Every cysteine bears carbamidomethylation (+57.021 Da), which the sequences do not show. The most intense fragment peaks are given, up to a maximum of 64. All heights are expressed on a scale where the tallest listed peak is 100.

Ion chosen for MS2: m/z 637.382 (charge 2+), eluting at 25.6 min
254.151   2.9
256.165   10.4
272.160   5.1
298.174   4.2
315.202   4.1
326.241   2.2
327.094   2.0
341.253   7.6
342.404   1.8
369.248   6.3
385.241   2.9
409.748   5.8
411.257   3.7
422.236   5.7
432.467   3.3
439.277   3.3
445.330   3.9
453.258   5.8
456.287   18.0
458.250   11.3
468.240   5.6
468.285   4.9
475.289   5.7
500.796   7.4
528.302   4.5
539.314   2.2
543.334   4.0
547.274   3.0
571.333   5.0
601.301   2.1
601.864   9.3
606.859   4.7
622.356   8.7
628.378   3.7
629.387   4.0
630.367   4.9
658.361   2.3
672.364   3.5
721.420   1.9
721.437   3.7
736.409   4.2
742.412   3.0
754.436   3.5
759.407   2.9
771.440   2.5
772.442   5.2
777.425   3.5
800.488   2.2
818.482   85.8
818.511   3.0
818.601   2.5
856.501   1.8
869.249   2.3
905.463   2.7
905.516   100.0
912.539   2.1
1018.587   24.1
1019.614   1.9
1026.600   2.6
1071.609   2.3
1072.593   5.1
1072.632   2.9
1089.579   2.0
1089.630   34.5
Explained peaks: 475.289 [y4]; 622.356 [y5 +F]; 721.420 [y6 +V]; 818.482 [y7 +P]; 409.748 [y7^2+]; 905.516 [y8 +S]; 453.258 [y8^2+]; 1018.587 [y9 +L]; 1089.630 [y10 +A]; 601.864 [y11^2+ +L]; 256.165 [b3 +ALA]; 369.248 [b4 +L]; 456.287 [b5 +S]; 1026.600 [b10]; 500.796 [y9-H2O^2+]; 1071.609 [y10-H2O]; 1072.593 [y10-NH3]; 341.253 [a4]; 628.378 [p-H2O^2+]; 254.151 [internal ALS-H2O]; 272.160 [internal ALS]; 298.174 [internal LSP]
Proposed sequence: ALALSPVFNLTK 99%
Theoretical neutral mass: 1272.7442 Da; Matched intensity: 71%; Cleavages seen: 9 of 11; Protein's organism: Pichia kudriavzevii

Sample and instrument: The study covers Pichia kudriavzevii and Pichia kluyveri. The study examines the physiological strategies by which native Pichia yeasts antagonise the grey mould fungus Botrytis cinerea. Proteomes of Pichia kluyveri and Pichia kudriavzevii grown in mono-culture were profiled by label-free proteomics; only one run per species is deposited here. Sample details: material: cells from culture; treatment: mono-culture. Protease for the digest: trypsin. Instrument: timsTOF Pro.